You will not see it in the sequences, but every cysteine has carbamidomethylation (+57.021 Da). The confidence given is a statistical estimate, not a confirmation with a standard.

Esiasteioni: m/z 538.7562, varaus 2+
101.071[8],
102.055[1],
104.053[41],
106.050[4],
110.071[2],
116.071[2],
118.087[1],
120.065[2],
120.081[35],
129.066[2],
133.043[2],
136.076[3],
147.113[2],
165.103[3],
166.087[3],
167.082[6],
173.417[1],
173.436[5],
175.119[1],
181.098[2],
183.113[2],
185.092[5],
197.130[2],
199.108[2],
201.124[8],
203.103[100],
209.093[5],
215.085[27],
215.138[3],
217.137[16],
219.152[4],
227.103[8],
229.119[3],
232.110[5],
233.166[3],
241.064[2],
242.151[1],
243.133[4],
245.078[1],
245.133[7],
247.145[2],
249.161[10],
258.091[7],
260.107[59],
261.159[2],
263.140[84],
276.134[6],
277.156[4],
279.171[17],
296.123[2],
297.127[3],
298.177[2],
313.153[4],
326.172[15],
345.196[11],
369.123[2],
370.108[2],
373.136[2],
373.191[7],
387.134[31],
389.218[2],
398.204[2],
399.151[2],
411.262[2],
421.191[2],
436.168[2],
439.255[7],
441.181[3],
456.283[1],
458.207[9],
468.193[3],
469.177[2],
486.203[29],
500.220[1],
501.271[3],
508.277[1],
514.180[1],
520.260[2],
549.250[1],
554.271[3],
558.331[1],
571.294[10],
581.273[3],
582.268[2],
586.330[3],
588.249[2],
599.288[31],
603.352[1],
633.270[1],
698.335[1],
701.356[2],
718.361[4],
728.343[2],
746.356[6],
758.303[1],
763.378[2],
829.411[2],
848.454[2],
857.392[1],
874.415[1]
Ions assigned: {"Imm-Q": 101.071, "Imm-E": 102.055, "y(1)": 106.050, "Imm-F": 120.081, "a(1)": 133.043, "y(2)-H2O": 185.092, "y(2)": 203.103, "b(2)": 258.091, "y(3)-H2O": 313.153, "PEV internal": 326.172, "b(3)-H2O": 369.123, "FQP internal": 373.191, "b(3)": 387.134, "LFQ internal": 389.218, "PEVL internal": 439.255, "a(4)": 458.207, "b(4)-H2O": 468.193, "b(4)": 486.203, "a(5)": 571.294, "b(5)-H2O": 581.273, "PEVLF internal": 586.330, "b(5)": 599.288, "a(6)": 718.361, "b(6)-H2O": 728.343, "b(6)": 746.356, "b(7)-NH3": 857.392, "b(7)": 874.415}
Match: CPEVLFQPS
Conf.: 0.90
Modified residues: only the fixed ones
Mass error: -2.8 ppm
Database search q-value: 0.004
Cleavage: one end was not made by the enzyme
Order not fixed by the main ion series: C1-P2

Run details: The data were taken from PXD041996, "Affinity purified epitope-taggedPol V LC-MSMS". organism=Arabidopsis thaliana. Experimental condition: strain: T87 cell line; material: cultured cells; genotype: stably expressing 3xFLAG-10xHis-NRPE1 and GFP; extract: anti-FLAG affinity purified Pol V complex; medium: JPL3 medium. The protease here was trypsin. Measured on Q Exactive (HCD).